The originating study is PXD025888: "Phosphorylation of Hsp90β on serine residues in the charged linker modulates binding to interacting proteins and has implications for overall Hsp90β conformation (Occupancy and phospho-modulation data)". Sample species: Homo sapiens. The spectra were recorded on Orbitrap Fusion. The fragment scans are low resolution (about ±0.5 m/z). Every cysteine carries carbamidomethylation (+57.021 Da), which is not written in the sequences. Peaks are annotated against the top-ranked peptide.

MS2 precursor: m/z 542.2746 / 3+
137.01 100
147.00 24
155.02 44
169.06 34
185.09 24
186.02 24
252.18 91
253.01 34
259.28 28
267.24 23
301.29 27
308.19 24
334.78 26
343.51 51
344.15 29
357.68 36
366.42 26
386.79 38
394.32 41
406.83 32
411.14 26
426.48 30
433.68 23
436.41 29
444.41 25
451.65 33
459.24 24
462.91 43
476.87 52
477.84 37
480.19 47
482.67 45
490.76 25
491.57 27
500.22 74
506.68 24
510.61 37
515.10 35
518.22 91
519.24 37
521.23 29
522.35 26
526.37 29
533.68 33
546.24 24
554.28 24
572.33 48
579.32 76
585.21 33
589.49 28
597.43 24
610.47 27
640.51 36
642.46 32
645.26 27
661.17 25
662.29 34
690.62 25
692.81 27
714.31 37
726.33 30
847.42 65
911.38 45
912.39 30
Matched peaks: y1 155.02; y2 252.18; y4 480.19; y5 579.32; y6 726.33; y8 911.38; y10++ 554.28; b4 518.22; b5++ 308.19; b6 714.31; b6++ 357.68; b4-H2O 500.22; b4 13C 519.24; y8 13C 912.39
Sequence: K[Label:13C(6)15N(2)]EHDPVGQM[Oxidation]VNNPK[Label:13C(6)15N(2)] [99%]
Modified residues: a heavy SILAC label on K1, oxidation on M9 and a heavy SILAC label on K14
Elemental formula: C55[13C]12H109N17[15N]4O23S
Theoretical neutral mass: 1623.8010 Da
Precursor mass error: +0.6 ppm
Explained intensity: 29%
Bond coverage: 8 of 13
Neutral mass: 1623.802 Da
Order not shown by the fragments: K1-D4, G7-Q8